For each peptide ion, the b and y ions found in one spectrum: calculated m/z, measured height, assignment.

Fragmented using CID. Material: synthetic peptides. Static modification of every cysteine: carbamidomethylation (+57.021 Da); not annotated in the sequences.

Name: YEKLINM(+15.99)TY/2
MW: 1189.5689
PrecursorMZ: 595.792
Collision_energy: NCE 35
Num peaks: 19
182.081 7 y1
283.129 13 y2
293.113 20 b2
421.208 8 b3
430.164 8 y3
449.739 1 y7(2+)
454.731 2 b7(2+)
505.255 23 b8(2+)
514.260 2 y8(2+)
534.292 15 b4
544.207 86 y4
647.376 100 b5
657.291 9 y5
761.419 10 b6
770.375 15 y6
898.470 38 y7
908.455 21 b7
1009.502 21 b8
1027.513 3 y8

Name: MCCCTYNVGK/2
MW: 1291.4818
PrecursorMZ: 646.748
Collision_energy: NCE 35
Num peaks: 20
204.134 15 y2
290.658 2 y5(2+)
292.078 18 b2
303.203 9 y3
341.182 5 y6(2+)
417.246 18 y4
452.109 15 b3
501.213 17 y8(2+)
580.309 20 y5
581.228 74 y9(2+)
612.140 14 b4
681.357 17 y6
713.187 6 b5
841.387 40 y7
876.251 8 b6
990.294 8 b7
1001.418 100 y8
1089.362 23 b8
1146.384 8 b9
1161.449 9 y9

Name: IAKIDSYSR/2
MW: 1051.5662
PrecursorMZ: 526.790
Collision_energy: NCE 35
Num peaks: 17
175.119 2 y1
185.128 2 b2
262.151 1 y2
313.223 9 b3
425.214 4 y3
426.307 40 b4
434.730 100 y7(2+)
470.248 44 y8(2+)
512.246 23 y4
541.334 9 b5
627.273 63 y5
628.366 15 b6
740.357 69 y6
791.430 1 b7
868.452 15 y7
878.462 5 b8
939.489 3 y8

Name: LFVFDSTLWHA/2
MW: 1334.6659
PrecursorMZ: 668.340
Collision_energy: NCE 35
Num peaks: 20
227.114 2 y2
261.160 7 b2
360.228 5 b3
413.193 5 y3
488.730 2 y8(2+)
507.297 2 b4
526.277 4 y4
538.264 9 y9(2+)
611.798 100 y10(2+)
622.324 12 b5
623.816 24 b10(2+)
627.325 5 y5
714.357 5 y6
810.403 6 b7
829.384 8 y7
923.487 3 b8
976.452 13 y8
1075.521 15 y9
1109.567 2 b9
1222.589 2 y10

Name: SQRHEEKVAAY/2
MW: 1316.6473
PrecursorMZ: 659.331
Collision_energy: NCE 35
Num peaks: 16
253.118 2 y2
372.199 4 b3
423.224 2 y4
448.223 7 b7(2+)
497.757 28 b8(2+)
509.258 6 b4
533.275 56 b9(2+)
551.319 3 y5
568.794 100 b10(2+)
638.300 15 b5
680.361 3 y6
767.343 14 b6
895.438 9 b7
946.463 2 y8
994.506 6 b8
1065.544 1 b9

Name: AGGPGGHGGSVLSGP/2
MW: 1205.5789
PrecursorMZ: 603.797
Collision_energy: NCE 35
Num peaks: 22
173.092 7 y2
260.124 25 y3
373.208 16 y4
472.277 13 y5
474.238 5 b12(2+)
511.257 12 y12(2+)
517.754 19 b13(2+)
534.242 5 b7
539.767 14 y13(2+)
546.265 62 b14(2+)
559.309 3 y6
568.278 3 y14(2+)
591.263 2 b8
648.285 4 b9
673.352 4 y8
735.317 6 b10
810.410 2 y9
834.385 39 b11
867.432 3 y10
947.469 100 b12
1034.501 57 b13
1091.523 33 b14

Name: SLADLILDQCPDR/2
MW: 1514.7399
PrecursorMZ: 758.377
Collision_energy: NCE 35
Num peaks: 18
272.160 1 b3
387.187 39 b4
500.271 14 b5
547.229 57 y4
613.356 38 b6
622.801 5 y10(2+)
658.319 17 y11(2+)
675.288 27 y5
726.440 41 b7
790.315 79 y6
841.467 17 b8
903.399 100 y7
969.525 32 b9
1016.483 37 y8
1129.556 45 b10
1244.594 6 y10
1315.631 2 y11
1341.635 5 b12

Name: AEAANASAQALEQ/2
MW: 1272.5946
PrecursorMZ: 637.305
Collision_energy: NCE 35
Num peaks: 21
201.087 10 b2
272.124 7 b3
276.119 14 y2
343.161 6 b4
389.203 11 y3
457.204 10 b5
460.240 27 y4
528.241 38 b6
588.299 29 y5
615.273 85 b7
659.336 73 y6
686.310 16 b8
746.368 49 y7
814.369 29 b9
817.405 12 y8
885.406 54 b10
931.448 12 y9
998.490 46 b11
1002.485 7 y10
1073.522 1 y11
1127.533 100 b12

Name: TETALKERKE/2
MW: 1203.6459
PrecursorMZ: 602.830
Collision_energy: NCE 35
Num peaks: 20
231.098 7 b2
276.155 3 y2
332.145 4 b3
401.743 4 y6(2+)
403.182 4 b4
432.257 18 y3
437.261 5 y7(2+)
465.256 5 b8(2+)
487.785 80 y8(2+)
516.266 4 b5
529.304 100 b9(2+)
552.306 6 y9(2+)
561.299 26 y4
644.361 1 b6
689.394 31 y5
773.404 9 b7
802.478 22 y6
873.515 10 y7
929.505 4 b8
974.563 15 y8

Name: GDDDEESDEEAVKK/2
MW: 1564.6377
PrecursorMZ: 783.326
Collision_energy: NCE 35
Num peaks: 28
275.208 8 y2
288.083 2 b3
374.276 7 y3
403.110 7 b4
445.313 14 y4
453.232 2 y8(2+)
517.754 4 y9(2+)
532.152 7 b5
574.356 12 y5
582.275 15 y10(2+)
639.788 41 y11(2+)
661.195 10 b6
697.302 100 y12(2+)
703.398 43 y6
748.227 4 b7
754.815 2 y13(2+)
818.425 21 y7
863.254 16 b8
905.457 68 y8
992.296 5 b9
1034.500 45 y9
1121.339 5 b10
1163.543 17 y10
1192.376 5 b11
1278.570 4 y11
1291.444 15 b12
1393.597 1 y12
1419.539 2 b13